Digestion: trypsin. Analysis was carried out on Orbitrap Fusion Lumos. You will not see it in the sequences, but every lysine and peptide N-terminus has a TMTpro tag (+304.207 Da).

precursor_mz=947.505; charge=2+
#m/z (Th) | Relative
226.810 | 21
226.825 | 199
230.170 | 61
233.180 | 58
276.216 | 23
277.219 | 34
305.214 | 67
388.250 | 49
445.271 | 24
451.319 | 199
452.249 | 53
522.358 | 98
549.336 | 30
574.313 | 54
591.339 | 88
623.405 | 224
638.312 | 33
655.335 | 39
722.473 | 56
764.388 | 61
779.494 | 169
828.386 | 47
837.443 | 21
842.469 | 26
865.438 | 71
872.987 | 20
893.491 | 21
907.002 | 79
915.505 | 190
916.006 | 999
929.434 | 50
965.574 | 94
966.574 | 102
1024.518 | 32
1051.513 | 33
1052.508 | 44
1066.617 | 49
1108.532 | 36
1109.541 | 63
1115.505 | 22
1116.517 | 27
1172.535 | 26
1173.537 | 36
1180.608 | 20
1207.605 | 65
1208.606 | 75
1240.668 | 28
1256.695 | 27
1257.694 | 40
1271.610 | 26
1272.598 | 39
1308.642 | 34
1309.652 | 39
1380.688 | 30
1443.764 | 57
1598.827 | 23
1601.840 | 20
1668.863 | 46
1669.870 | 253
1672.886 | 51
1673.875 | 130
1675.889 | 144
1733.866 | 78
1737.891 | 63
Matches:
- M(ox)GEW(kyn)TWGVTAK [probable]
Modified residues: oxidation on M1 and oxidation to kynurenine on W4
Molecular formula: C73[13C]14H134N16[15N]4O24S
Monoisotopic mass: 1892.9952 Da
Matched intensity: 41%
Bonds covered: 9 of 10
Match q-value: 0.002
Organism: Bdellovibrio bacteriovorus
Residues whose order the peaks leave open: G2-E3
Ions assigned: 451.319 -> y1, 522.358 -> y2, 623.405 -> y3, 722.473 -> y4, 779.494 -> y5, 965.574 -> y6, 1066.617 -> y7, 1256.695 -> y8, 452.249 -> b1, 638.312 -> b3, 828.386 -> b4, 929.434 -> b5, 1115.505 -> b6, 1172.535 -> b7, 1271.610 -> b8, 445.271 -> b2-CH4SO, 574.313 -> b3-CH4SO, 764.388 -> b4-CH4SO, 865.438 -> b5-CH4SO, 1051.513 -> b6-CH4SO, 1108.532 -> b7-CH4SO, 1207.605 -> b8-CH4SO, 915.505 -> p-CH4SO^2, 305.214 -> intact tag, 966.574 -> y6+i, 1116.517 -> b6+i, 1173.537 -> b7+i, 1208.606 -> b8-CH4SO+i, 1257.694 -> y8+i